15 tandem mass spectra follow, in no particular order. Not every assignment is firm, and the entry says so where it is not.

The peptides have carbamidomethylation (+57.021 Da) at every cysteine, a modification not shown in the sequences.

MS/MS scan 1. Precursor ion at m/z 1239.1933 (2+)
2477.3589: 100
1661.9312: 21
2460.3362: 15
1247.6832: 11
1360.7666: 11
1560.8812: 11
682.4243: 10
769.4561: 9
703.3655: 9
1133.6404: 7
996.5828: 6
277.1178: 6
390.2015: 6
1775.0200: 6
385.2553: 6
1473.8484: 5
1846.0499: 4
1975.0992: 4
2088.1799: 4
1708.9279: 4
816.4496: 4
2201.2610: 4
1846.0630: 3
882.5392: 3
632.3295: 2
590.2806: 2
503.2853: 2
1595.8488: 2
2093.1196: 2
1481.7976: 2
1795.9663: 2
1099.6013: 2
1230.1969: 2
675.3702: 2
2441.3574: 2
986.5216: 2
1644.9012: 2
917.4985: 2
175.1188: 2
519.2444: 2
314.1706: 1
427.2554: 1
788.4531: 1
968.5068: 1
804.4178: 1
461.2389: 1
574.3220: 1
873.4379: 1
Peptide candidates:
1. FEILEAITSLLNHNISPSLPLR (0.99)
Elemental formula: C113H185N29O33
Bonds covered: 17 of 21
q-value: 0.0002
Order not fixed by the main ion series: F1-E2, P17-L19, P20-L21
What each peak is: 175.12 y1; 277.12 b2; 314.17 internal LEA; 385.26 y3; 390.20 b3; 427.26 internal ILEA; 503.29 b4; 632.33 b5; 675.37 a6; 682.42 y6; 703.37 b6; 769.46 y7; 788.45 a7; 816.45 b7; 882.54 y8; 917.50 b8; 986.52 b9-H2O; 996.58 y9; 1099.60 b10-H2O; 1133.64 y10; 1247.68 y11; 1360.77 y12; 1473.85 y13; 1481.80 b13; 1560.88 y14; 1595.85 b14; 1644.90 y15-NH3; 1661.93 y15; 1708.93 b15; 1775.02 y16; 1795.97 b16; 1846.05 y17; 1975.10 y18; 2088.18 y19; 2093.12 b19; 2201.26 y20; 2477.36 precursor

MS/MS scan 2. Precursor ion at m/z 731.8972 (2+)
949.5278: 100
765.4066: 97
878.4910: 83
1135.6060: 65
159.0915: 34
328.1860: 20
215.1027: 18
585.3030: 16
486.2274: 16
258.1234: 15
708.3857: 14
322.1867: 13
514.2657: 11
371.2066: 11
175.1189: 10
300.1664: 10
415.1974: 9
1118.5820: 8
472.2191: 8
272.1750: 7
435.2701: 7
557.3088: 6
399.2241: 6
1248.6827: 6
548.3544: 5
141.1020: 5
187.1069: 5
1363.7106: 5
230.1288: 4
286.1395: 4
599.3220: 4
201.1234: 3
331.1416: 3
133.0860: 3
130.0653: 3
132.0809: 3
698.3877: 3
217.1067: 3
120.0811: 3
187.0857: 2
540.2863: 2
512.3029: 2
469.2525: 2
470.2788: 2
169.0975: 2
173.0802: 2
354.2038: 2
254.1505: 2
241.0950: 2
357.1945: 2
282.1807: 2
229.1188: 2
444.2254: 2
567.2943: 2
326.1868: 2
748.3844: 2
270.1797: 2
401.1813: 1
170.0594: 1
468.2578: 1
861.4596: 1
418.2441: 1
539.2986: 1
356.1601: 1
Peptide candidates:
1. VDIWALGCLLFR (0.99)
Elemental formula: C69H107N17O16S
Bonds covered: 11 of 11
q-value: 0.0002
Order not fixed by the main ion series: none
What each peak is: 120.08 imm(F); 159.09 imm(W); 175.12 y1; 187.11 a2; 201.12 internal DI-CO; 215.10 b2; 229.12 internal DI; 230.13 internal WA-CO; 258.12 internal WA; 322.19 y2; 328.19 b3; 331.14 internal LGC; 371.21 internal IWA; 415.20 internal DIW; 418.24 y3-NH3; 435.27 y3; 444.23 internal LGCL; 514.27 b4; 548.35 y4; 557.31 a5; 567.29 b5-H2O; 585.30 b5; 698.39 b6; 708.39 y5; 748.38 y6-NH3; 765.41 y6; 861.46 y7-NH3; 878.49 y7; 949.53 y8; 1118.58 y9-NH3; 1135.61 y9; 1248.68 y10; 1363.71 y11

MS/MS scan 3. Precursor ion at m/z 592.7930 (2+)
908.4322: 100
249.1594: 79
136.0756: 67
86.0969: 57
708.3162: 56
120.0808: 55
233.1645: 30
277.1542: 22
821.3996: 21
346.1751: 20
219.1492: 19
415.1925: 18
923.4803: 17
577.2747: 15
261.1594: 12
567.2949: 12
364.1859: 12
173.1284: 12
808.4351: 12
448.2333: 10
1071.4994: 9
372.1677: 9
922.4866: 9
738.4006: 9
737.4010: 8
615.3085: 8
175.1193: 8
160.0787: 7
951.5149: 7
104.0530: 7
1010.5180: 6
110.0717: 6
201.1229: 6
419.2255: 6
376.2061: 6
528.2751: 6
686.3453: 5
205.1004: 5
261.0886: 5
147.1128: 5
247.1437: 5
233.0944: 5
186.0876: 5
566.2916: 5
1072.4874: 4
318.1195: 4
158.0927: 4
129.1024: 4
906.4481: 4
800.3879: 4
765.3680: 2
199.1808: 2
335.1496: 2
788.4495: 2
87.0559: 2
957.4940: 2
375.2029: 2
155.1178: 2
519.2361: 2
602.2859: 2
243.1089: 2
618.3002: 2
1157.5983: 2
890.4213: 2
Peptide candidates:
1. LYSIMEICR (0.99)
Elemental formula: C51H85N13O15S2
Bonds covered: 8 of 8
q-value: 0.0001
Order not fixed by the main ion series: none
What each peak is: 86.10 imm(L/I); 104.05 imm(M); 136.08 imm(Y); 158.09 y1-NH3; 173.13 internal SI-CO; 175.12 y1; 201.12 internal SI; 233.09 internal ME-CO; 249.16 a2; 261.09 internal ME; 277.15 b2; 318.12 y2-NH3; 335.15 y2; 346.18 b3-H2O; 364.19 b3; 448.23 y3; 577.27 y4; 708.32 y5; 821.40 y6; 890.42 y7-H2O; 908.43 y7; 1071.50 y8

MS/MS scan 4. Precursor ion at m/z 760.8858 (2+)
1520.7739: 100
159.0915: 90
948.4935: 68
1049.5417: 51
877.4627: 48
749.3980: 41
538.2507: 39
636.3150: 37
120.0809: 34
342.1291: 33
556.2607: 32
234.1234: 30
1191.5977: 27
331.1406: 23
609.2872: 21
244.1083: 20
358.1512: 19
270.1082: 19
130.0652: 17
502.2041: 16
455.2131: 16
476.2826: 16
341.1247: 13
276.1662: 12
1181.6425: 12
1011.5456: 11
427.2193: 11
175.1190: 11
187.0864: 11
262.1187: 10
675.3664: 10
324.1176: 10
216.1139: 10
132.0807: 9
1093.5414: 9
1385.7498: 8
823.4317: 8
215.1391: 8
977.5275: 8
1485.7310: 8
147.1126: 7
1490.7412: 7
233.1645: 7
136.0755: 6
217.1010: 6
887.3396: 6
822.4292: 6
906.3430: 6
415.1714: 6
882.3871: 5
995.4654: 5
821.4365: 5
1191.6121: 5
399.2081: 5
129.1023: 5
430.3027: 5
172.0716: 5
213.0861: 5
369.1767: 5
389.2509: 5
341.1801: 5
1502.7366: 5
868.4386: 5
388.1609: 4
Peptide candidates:
1. QTELTAQLCSITR (0.90)
Elemental formula: C62H109N19O23S
Bonds covered: 9 of 12
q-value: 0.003
Order not fixed by the main ion series: Q1-L4
What each peak is: 175.12 y1; 213.09 b2-NH3; 276.17 y2; 342.13 b3-NH3; 389.25 y3; 455.21 b4-NH3; 476.28 y4; 556.26 b5-NH3; 636.32 y5; 749.40 y6; 868.44 b8-NH3; 877.46 y7; 948.49 y8; 1049.54 y9; 1520.77 precursor

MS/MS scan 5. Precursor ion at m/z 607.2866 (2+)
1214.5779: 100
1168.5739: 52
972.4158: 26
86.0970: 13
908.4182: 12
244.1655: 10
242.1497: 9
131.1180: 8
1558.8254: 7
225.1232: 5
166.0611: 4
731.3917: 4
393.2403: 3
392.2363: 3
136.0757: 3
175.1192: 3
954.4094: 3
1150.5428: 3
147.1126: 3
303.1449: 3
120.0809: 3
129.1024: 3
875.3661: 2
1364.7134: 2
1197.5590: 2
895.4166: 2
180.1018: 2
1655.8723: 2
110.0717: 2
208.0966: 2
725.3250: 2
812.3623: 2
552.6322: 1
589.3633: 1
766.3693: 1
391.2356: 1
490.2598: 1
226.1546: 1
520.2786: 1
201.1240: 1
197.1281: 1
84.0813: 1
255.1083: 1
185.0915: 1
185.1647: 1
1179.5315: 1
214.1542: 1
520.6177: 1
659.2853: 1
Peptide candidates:
1. LQPSEAM(ox)YMK (0.45)
2. LQPSEAMYM(ox)K (0.45)
What each peak is for the first candidate: 84.08 imm(K-NH3); 86.10 imm(L/I); 129.10 y1-H2O; 136.08 imm(Y); 147.11 y1; 214.15 a2; 225.12 b2-NH3; 242.15 b2; 659.29 y5; 875.37 y7; 908.42 y8-CH4SO; 954.41 y8-H2O; 972.42 y8

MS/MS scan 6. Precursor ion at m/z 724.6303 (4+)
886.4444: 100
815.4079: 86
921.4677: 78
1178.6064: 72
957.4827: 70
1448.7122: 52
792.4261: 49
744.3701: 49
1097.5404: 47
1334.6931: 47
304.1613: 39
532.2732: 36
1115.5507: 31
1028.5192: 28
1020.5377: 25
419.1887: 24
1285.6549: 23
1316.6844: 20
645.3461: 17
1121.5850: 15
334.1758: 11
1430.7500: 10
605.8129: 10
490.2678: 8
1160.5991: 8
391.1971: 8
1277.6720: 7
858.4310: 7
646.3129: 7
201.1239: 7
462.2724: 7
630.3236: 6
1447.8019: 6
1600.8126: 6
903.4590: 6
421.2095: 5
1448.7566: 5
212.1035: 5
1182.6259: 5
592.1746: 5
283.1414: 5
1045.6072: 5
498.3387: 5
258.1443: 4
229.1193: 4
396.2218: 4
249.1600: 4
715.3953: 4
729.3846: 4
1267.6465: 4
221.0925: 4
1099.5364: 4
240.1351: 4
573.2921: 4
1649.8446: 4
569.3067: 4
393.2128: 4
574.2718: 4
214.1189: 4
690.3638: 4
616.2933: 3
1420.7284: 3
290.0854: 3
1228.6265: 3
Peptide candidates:
1. KAMGDAAVAAAASIGYIGVGTVEFLLDER (0.99)
Elemental formula: C128H207N33O41S
Bonds covered: 19 of 28
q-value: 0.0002
Order not fixed by the main ion series: K1-V8, F24-L25, E28-R29
What each peak is: 201.12 internal SI; 214.12 internal AAA; 221.09 internal GY; 229.12 internal VE; 240.14 internal SIG-H2O; 258.14 internal SIG; 304.16 y2; 334.18 internal IGY; 391.20 internal GYIG; 419.19 y3; 421.21 internal SIGY; 532.27 y4; 605.81 b14-H2O++; 744.37 b8; 792.43 y6; 815.41 b9; 886.44 b10; 903.46 y7-H2O; 921.47 y7; 957.48 b11; 1020.54 y8; 1028.52 b12; 1097.54 b13-H2O; 1115.55 b13; 1121.59 y9; 1160.60 y10-H2O; 1178.61 y10; 1182.63 b25++; 1228.63 b14; 1267.65 b15-H2O; 1277.67 y11; 1285.65 b15; 1316.68 y12-H2O; 1334.69 y12; 1420.73 a16; 1430.75 y13-NH3; 1448.71 b16; 1600.81 b18-H2O; 1649.84 y15-H2O

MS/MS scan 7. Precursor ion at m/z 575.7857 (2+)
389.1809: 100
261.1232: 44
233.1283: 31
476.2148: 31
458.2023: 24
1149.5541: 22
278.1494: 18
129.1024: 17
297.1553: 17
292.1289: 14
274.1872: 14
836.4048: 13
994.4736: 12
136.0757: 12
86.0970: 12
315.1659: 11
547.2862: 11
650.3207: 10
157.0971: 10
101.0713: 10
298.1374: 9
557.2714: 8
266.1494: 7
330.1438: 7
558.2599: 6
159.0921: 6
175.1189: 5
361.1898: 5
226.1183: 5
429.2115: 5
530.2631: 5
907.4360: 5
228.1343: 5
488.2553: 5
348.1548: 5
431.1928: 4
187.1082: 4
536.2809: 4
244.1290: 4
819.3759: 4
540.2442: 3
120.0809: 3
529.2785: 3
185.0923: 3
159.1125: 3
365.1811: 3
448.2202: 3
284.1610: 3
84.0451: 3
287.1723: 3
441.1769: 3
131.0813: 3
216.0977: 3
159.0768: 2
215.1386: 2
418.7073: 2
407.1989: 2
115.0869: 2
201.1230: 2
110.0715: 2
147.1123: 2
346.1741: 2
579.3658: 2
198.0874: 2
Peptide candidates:
1. GVSAWNFDVR (0.99)
Elemental formula: C52H75N15O15
Bonds covered: 7 of 9
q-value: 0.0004
Protein match: Protein kinase superfamily protein (At4g24100, A0A1P8B4A5)
Order not fixed by the main ion series: G1-V2, F7-D8
What each peak is: 120.08 imm(F); 129.10 a2; 157.10 b2; 159.09 imm(W); 175.12 y1; 226.12 b3-H2O; 244.13 b3; 274.19 y2; 287.17 a4; 297.16 b4-H2O; 315.17 b4; 418.71 y6++; 476.21 internal NFDV; 536.28 y4; 650.32 y5; 819.38 y6-NH3; 836.40 y6; 907.44 y7; 994.47 y8

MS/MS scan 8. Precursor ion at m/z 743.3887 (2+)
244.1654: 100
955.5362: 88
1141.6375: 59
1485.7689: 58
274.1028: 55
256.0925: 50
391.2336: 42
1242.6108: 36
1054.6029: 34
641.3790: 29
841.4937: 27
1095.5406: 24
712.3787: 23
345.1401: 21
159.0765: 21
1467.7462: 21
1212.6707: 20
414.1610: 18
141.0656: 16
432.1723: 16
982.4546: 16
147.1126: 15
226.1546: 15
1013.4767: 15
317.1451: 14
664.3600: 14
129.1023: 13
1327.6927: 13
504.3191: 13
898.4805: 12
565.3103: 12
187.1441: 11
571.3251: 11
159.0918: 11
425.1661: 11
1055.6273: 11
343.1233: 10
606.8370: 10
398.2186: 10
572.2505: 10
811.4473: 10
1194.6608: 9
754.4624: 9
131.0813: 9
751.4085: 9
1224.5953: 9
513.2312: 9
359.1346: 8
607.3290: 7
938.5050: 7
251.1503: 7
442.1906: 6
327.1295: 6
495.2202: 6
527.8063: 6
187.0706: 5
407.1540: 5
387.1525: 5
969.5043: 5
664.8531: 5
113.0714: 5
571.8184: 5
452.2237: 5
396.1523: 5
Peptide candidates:
1. GTDASVNSIHLFPK (0.99)
Elemental formula: C66H104N18O21
Bonds covered: 12 of 13
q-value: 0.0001
Order not fixed by the main ion series: G1-T2
What each peak is: 129.10 y1-H2O; 131.08 a2; 141.07 b2-H2O; 147.11 y1; 159.08 b2; 187.07 internal DA; 226.15 y2-H2O; 244.17 y2; 251.15 internal IH; 256.09 b3-H2O; 274.10 b3; 317.15 a4; 327.13 b4-H2O; 345.14 b4; 391.23 y3; 398.22 internal HLF; 414.16 b5-H2O; 432.17 b5; 452.22 internal NSIH; 504.32 y4; 513.23 b6-H2O; 527.81 y9++; 571.33 y10++; 606.84 y11++; 641.38 y5; 664.36 y12++; 754.46 y6; 841.49 y7; 938.51 y8-NH3; 955.54 y8; 982.45 b10; 1054.60 y9; 1095.54 b11; 1141.64 y10; 1194.66 y11-H2O; 1212.67 y11; 1224.60 b12-H2O; 1242.61 b12; 1327.69 y12; 1485.77 precursor

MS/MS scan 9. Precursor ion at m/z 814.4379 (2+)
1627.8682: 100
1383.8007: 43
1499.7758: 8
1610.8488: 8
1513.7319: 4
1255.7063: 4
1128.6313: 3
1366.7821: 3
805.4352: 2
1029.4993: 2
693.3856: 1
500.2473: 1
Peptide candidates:
1. EDVRPIFWANRPK (0.60)
What each peak is: 500.25 b4; 805.44 precursor-H2O++; 1128.63 y9; 1366.78 y11-NH3; 1383.80 y11; 1627.87 precursor

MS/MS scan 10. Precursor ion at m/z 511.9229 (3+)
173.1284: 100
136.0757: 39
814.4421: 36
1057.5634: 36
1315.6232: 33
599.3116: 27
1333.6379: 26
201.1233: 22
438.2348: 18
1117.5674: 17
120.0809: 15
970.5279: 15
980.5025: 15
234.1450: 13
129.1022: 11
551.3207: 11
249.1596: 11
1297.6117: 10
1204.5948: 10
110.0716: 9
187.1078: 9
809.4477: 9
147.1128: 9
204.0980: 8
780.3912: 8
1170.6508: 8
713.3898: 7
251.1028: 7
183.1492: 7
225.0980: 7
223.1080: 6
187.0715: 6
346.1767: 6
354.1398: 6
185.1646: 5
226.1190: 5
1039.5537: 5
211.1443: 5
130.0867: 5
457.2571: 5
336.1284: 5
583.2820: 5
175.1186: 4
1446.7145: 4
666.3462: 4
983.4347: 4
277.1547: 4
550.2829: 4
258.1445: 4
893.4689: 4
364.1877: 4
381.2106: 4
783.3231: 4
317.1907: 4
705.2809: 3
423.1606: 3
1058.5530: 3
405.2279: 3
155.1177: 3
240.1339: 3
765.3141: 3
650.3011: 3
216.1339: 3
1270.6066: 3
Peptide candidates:
1. SLESHSLNDLGFSK (0.99)
Elemental formula: C66H104N18O24
Bonds covered: 13 of 13
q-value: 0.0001
Order not fixed by the main ion series: none
What each peak is: 110.07 imm(H); 120.08 imm(F); 129.10 y1-H2O; 130.09 y1-NH3; 147.11 y1; 173.13 a2; 201.12 b2; 216.13 y2-H2O; 225.10 internal SH; 234.15 y2; 336.13 internal ESH-H2O; 354.14 internal ESH; 364.19 y3-NH3; 381.21 y3; 438.23 y4; 550.28 y10-H2O++; 551.32 y5; 666.35 y6; 780.39 y7; 893.47 y8; 980.50 y9; 983.43 b9; 1117.57 y10; 1204.59 y11; 1315.62 y12-H2O; 1333.64 y12; 1446.71 y13

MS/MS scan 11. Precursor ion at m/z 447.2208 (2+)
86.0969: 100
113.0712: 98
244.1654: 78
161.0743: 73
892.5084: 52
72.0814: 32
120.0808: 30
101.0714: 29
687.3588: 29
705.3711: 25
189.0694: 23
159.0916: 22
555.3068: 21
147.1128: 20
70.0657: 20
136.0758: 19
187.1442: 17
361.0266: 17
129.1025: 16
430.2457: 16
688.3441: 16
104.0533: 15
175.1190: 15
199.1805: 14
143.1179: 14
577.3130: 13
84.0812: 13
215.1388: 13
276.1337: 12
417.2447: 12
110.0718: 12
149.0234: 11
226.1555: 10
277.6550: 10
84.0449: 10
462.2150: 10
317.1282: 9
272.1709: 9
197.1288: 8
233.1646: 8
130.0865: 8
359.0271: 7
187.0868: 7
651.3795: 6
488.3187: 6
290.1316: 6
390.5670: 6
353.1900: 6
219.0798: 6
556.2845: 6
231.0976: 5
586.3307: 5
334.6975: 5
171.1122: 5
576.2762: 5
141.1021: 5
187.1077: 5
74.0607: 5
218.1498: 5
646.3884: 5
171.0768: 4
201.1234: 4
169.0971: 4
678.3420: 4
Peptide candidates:
1. GMQFWPK (0.99)
Elemental formula: C43H60N10O9S
Bonds covered: 5 of 6
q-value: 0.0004
Order not fixed by the main ion series: G1-M2
What each peak is: 70.07 imm(P); 84.04 imm(Q-NH3); 84.08 imm(K-NH3); 101.07 imm(Q); 104.05 imm(M); 120.08 imm(F); 129.10 y1-H2O; 130.09 y1-NH3; 147.11 y1; 159.09 imm(W); 161.07 a2; 189.07 b2; 226.16 y2-H2O; 244.17 y2; 317.13 b3; 353.19 y5++; 430.25 y3; 462.22 internal QFW; 577.31 y4; 688.34 y5-NH3; 705.37 y5

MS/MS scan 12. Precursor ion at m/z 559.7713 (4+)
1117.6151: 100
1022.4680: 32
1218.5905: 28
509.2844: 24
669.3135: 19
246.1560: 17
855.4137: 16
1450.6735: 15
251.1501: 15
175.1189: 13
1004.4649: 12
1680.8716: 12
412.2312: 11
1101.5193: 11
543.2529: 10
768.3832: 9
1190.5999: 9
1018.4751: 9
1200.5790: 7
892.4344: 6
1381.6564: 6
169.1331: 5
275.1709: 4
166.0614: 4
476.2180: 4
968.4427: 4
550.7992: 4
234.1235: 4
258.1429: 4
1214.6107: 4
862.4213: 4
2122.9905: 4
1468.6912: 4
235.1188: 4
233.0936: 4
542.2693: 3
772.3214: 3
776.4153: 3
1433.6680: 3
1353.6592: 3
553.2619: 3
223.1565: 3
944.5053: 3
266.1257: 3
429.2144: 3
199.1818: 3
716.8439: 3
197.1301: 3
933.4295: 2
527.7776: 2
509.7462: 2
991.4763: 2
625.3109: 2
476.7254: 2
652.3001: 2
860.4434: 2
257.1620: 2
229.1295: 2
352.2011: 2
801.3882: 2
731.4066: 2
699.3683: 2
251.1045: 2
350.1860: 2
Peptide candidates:
1. LHTFEGHEAPVYSVCPHQK (0.99)
Elemental formula: C100H146N28O29S
Bonds covered: 12 of 18
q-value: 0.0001
Order not fixed by the main ion series: F4-E8, P10-V11, Q18-K19
What each peak is: 169.13 internal PV-CO; 197.13 internal PV; 223.16 a2; 233.09 internal YS-H2O; 235.12 internal PH; 251.10 internal YS; 251.15 b2; 257.16 y2-H2O; 258.14 y2-NH3; 266.13 internal HQ; 275.17 y2; 352.20 b3; 412.23 y3; 429.21 y11+++; 476.22 b8++; 509.28 y4; 509.75 y8++; 669.31 y5; 768.38 y6; 855.41 y7; 933.43 b8-H2O; 1004.46 b9-H2O; 1018.48 y8; 1022.47 b9; 1101.52 b10-H2O; 1190.60 a11; 1200.58 b11-H2O; 1214.61 y10; 1218.59 b11; 1353.66 a12; 1381.66 b12; 1450.67 b13-H2O; 1468.69 b13; 2122.99 y18

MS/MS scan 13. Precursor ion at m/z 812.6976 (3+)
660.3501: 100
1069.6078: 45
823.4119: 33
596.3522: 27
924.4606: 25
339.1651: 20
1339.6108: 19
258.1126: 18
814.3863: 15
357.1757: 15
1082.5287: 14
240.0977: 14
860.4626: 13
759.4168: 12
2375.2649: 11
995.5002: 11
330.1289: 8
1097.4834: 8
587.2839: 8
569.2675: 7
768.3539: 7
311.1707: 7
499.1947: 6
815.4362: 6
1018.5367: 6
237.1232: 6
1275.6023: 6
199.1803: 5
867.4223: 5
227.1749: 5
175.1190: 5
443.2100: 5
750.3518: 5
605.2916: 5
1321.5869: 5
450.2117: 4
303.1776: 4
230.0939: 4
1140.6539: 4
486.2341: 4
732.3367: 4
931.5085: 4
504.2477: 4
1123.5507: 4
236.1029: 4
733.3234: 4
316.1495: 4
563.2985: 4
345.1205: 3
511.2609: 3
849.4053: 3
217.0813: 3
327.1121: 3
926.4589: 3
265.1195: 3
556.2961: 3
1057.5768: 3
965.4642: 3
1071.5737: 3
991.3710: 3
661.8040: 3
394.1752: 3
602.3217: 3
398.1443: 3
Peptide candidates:
1. EQVFTYVDDPCSATYPLM(ox)QR (0.99)
Elemental formula: C106H158N26O36S2
Bonds covered: 16 of 19
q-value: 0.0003
Order not fixed by the main ion series: E1-Q2, P10-C11
What each peak is: 175.12 y1; 237.12 internal TY-CO; 240.10 b2-H2O; 258.11 b2; 265.12 internal TY; 303.18 y2; 327.11 internal PCS-H2O; 330.13 internal VDD; 339.17 b3-H2O; 345.12 internal PCS; 357.18 b3; 450.21 y3; 486.23 b4-H2O; 504.25 b4; 563.30 y4; 587.28 b5-H2O; 596.35 y5-CH4SO; 605.29 b5; 660.35 y5; 661.80 y11-NH3++; 750.35 b6-H2O; 759.42 y6-CH4SO; 768.35 b6; 823.41 y6; 849.41 b7-H2O; 860.46 y7-CH4SO; 867.42 b7; 924.46 y7; 995.50 y8; 1018.54 y9-CH4SO; 1082.53 y9; 1097.48 b9; 1321.59 y11-H2O; 1339.61 y11

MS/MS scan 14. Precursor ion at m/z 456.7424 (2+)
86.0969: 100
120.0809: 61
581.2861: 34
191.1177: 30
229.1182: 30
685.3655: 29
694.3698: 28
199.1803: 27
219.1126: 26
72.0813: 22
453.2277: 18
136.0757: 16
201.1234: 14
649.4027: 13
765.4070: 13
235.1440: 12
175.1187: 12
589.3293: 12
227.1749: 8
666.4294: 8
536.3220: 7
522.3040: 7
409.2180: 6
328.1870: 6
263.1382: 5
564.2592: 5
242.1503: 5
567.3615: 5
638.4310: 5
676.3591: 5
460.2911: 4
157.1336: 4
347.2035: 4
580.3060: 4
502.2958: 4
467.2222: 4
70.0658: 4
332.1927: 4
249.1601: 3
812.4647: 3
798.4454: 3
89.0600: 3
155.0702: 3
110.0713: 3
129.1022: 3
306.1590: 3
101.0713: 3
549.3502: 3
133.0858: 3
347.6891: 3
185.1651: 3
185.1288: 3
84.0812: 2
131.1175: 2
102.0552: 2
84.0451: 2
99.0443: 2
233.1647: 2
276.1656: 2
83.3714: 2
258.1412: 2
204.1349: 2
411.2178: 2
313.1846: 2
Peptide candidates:
1. FAIQFMR (0.99)
Elemental formula: C43H65N11O9S
Bonds covered: 6 of 6
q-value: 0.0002
Order not fixed by the main ion series: none
What each peak is: 84.05 imm(Q-NH3); 86.10 imm(L/I); 101.07 imm(Q); 120.08 imm(F); 157.13 internal AI-CO; 175.12 y1; 185.13 internal AI; 191.12 a2; 219.11 b2; 242.15 internal IQ; 306.16 y2; 313.18 internal AIQ; 332.19 b3; 347.69 y5++; 453.23 y3; 564.26 y4-NH3; 581.29 y4; 694.37 y5; 765.41 y6

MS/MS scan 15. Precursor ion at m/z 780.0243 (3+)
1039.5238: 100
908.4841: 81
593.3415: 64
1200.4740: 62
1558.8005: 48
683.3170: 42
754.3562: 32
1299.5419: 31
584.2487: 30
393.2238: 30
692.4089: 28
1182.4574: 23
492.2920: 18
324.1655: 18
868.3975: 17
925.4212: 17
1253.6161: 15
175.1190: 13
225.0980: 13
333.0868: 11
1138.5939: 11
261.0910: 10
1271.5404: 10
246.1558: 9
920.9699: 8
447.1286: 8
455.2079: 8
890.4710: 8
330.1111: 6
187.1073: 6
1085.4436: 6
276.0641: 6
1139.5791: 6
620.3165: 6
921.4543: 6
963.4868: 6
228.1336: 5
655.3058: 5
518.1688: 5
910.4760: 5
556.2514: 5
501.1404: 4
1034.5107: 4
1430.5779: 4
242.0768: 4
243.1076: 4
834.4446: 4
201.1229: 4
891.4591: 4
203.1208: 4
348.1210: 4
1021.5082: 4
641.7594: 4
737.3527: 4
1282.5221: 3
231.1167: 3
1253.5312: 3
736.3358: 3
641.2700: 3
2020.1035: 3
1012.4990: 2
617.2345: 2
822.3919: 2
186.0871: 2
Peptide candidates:
1. SHVMEVANGCDVMESVTVFAR (0.99)
Elemental formula: C97H156N28O33S3
Bonds covered: 18 of 20
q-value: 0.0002
Order not fixed by the main ion series: S1-H2, E14-S15
What each peak is: 175.12 y1; 186.09 internal AN; 187.11 internal SV; 201.12 internal VT; 203.12 internal VM-CO; 225.10 b2; 231.12 internal VM; 243.11 internal ANG; 246.16 y2; 261.09 internal ME; 276.06 internal CD; 324.17 b3; 330.11 internal MES-H2O; 333.09 internal GCD; 348.12 internal MES; 393.22 y3; 447.13 internal NGCD; 455.21 b4; 492.29 y4; 556.25 a5; 584.25 b5; 593.34 y5; 641.27 b12-H2O++; 641.76 b12-NH3++; 683.32 b6; 692.41 y6; 736.34 b7-H2O; 754.36 b7; 868.40 b8; 890.47 y8-H2O; 891.46 y8-NH3; 908.48 y8; 925.42 b9; 1021.51 y9-H2O; 1039.52 y9; 1085.44 b10; 1138.59 y10; 1182.46 b11-H2O; 1200.47 b11; 1253.62 y11; 1282.52 b12-NH3; 1299.54 b12; 1430.58 b13

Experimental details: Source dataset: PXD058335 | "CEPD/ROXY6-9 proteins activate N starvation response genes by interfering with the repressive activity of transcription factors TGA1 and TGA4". Species sampled: Arabidopsis thaliana. Enzyme used for proteolysis: trypsin. Instrument for these spectra: Q Exactive HF. Fragment peaks have been charge-reduced to 1+ wherever their charge could be determined.